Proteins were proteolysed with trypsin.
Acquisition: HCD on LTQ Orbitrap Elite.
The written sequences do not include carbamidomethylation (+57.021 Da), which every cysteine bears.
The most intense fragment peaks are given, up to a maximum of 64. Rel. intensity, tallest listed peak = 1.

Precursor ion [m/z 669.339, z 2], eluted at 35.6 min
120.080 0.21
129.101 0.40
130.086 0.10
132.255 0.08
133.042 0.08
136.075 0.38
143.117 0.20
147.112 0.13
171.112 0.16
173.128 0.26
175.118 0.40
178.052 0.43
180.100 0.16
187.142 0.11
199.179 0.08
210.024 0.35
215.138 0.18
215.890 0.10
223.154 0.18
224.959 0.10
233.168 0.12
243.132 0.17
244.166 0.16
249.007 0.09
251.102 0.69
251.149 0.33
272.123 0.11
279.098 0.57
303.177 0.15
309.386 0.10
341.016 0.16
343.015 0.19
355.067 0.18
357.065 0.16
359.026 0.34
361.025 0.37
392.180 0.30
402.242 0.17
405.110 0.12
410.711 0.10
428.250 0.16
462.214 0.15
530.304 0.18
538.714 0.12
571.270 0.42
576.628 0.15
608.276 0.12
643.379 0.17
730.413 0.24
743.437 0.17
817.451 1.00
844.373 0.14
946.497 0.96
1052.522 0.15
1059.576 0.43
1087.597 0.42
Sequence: DYLESSLQVQR
Assignment confidence: 99%
Formula: C57H92N16O21
Explained intensity: 45%
Bond coverage: 9 of 10
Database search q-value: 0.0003
Precursor neutral mass: 1336.663 Da
Fragment annotation:
120.080 0.21 unknown
129.101 0.40 unknown
130.086 0.10 unknown
132.255 0.08 unknown
133.042 0.08 unknown
136.075 0.38 immonium Y
143.117 0.20 unknown
147.112 0.13 unknown
171.112 0.16 unknown
173.128 0.26 unknown
175.118 0.40 y1
178.052 0.43 unknown
180.100 0.16 unknown
187.142 0.11 unknown
199.179 0.08 unknown
210.024 0.35 unknown
215.138 0.18 internal LE-CO
215.890 0.10 unknown
223.154 0.18 unknown
224.959 0.10 unknown
233.168 0.12 unknown
243.132 0.17 internal LE
244.166 0.16 unknown
249.007 0.09 unknown
251.102 0.69 a2
251.149 0.33 unknown
272.123 0.11 unknown
279.098 0.57 b2
303.177 0.15 y2
309.386 0.10 unknown
341.016 0.16 unknown
343.015 0.19 unknown
355.067 0.18 unknown
357.065 0.16 unknown
359.026 0.34 unknown
361.025 0.37 unknown
392.180 0.30 b3
402.242 0.17 y3
405.110 0.12 unknown
410.711 0.10 unknown
428.250 0.16 internal SLQV
462.214 0.15 unknown
530.304 0.18 y4
538.714 0.12 unknown
571.270 0.42 unknown
576.628 0.15 unknown
608.276 0.12 unknown
643.379 0.17 y5
730.413 0.24 y6
743.437 0.17 unknown
817.451 1.00 y7
844.373 0.14 unknown
946.497 0.96 y8
1052.522 0.15 unknown
1059.576 0.43 y9
1087.597 0.42 unknown